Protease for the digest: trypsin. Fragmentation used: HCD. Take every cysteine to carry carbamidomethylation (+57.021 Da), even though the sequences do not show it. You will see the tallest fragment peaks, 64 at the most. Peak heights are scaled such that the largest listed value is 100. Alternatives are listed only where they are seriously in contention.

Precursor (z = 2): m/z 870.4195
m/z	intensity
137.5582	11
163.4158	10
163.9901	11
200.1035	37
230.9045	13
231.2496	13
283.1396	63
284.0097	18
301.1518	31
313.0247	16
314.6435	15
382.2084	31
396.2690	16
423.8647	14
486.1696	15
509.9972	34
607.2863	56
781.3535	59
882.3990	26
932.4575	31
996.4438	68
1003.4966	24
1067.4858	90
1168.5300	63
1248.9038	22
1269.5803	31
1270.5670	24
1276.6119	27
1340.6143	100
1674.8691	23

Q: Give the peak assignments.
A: 200.1035 is b2, 283.1396 is b3-H2O, 301.1518 is b3, 382.2084 is b4-H2O, 607.2863 is y5, 781.3535 is y7, 882.3990 is y8, 996.4438 is y9, 1067.4858 is y10, 1168.5300 is y11, 1269.5803 is y12, 1276.6119 is y13-CH4SO, 1340.6143 is y13

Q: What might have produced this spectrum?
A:
#1 AQTVATTANTSSPM[Oxidation]STR (0.99)